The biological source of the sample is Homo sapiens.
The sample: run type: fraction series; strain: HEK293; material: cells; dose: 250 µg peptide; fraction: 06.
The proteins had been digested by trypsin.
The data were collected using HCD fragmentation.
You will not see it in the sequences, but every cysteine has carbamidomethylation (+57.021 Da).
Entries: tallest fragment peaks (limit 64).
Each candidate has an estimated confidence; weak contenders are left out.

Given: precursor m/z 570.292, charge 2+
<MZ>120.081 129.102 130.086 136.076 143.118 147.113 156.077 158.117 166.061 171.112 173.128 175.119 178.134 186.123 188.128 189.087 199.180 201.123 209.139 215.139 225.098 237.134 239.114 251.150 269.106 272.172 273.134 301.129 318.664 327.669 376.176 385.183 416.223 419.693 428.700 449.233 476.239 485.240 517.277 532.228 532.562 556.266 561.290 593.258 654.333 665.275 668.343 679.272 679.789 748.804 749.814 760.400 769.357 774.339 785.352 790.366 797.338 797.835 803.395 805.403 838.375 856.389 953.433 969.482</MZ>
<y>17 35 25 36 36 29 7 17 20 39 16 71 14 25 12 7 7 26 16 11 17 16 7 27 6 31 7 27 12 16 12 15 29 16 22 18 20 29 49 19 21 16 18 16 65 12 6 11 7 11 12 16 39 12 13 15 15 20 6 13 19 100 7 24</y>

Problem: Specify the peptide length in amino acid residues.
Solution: Number of residues: 11.

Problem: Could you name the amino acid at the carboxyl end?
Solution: Arginine, written R.

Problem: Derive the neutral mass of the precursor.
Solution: That works out to 1138.569 Da: (m/z − 1.00728) × 2.

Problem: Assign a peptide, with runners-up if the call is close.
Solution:
1. GLLSN(deam)HTGSPR (0.99)

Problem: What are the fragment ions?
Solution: 143.118 -> a2, 171.112 -> b2, 173.128 -> internal LS-28, 175.119 -> y1, 201.123 -> internal LS, 239.114 -> internal HT, 272.172 -> y2, 318.664 -> y6-18^2, 327.669 -> y6^2, 376.176 -> y7-18^2, 385.183 -> y7^2, 416.223 -> y4, 419.693 -> y8-18^2, 428.700 -> y8^2, 476.239 -> y9-18^2, 485.240 -> y9^2, 517.277 -> y5, 561.290 -> precursor-18^2, 654.333 -> y6, 769.357 -> y7, 838.375 -> y8-18, 856.389 -> y8, 969.482 -> y9

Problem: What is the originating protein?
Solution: Chromatin assembly factor 1 subunit A (CHAF1A, Q13111), residues 764 to 774.

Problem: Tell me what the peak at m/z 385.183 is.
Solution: It is y7^2 at m/z 385.183: the last 7 residues (NHTGSPR), charge 2+.